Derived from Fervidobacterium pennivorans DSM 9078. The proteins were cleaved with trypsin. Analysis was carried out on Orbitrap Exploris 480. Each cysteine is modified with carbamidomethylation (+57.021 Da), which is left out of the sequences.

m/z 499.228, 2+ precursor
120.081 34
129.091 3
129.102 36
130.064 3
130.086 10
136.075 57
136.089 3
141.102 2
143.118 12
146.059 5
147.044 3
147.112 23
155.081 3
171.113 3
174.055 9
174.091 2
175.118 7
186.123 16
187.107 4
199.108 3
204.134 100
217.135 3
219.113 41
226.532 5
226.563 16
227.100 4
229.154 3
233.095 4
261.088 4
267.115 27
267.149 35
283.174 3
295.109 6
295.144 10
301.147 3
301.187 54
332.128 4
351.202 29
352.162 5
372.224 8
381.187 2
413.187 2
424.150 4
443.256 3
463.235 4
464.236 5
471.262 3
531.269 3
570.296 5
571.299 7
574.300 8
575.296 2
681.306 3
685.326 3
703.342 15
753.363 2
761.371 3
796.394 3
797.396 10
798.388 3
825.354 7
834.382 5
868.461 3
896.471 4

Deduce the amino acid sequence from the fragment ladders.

Precursor m/z = 499.228, charge = 2+, neutral mass = 996.441 Da.

The y ladder begins at 19.018 (water plus a proton) and is read from the C-terminus:
y1 147.112: +128.094 = K
y2 204.134: +57.022 = G
y3 301.187: +97.053 = P
y4 372.224: +71.037 = A
y5 443.256: +71.032 = A
y6 574.300: +131.044 = M
y7 703.342: +129.042 = E
y8 834.382: +131.040 = M
From the last y ion to the whole peptide (MH+): 163.07 = Y

The b series is read from the N-terminus and starts from a proton (1.007):
b2 295.109: +294.102 = a gap, perhaps F + M(+15.99), or M + Y
b3 424.150: +129.041 = E

The peptide matched here is YMEMAAPGK; its mass is calculated as 996.441 Da.

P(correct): 0.99
Ion assignments:
- 147.112: y(1)
- 204.134: y(2)
- 301.187: y(3)
- 372.224: y(4)
- 443.256: y(5)
- 574.300: y(6)
- 703.342: y(7)
- 834.382: y(8)
- 295.109: b(2)
- 424.150: b(3)
- 129.102: y(1)-H2O
- 130.086: y(1)-NH3
- 186.123: y(2)-H2O
- 187.107: y(2)-NH3
- 283.174: y(3)-H2O
- 685.326: y(7)-H2O
- 267.115: a(2)
- 155.081: internal PG
- 233.095: internal ME-CO
- 261.088: internal ME
- 332.128: internal EMA
- 136.075: Imm-Y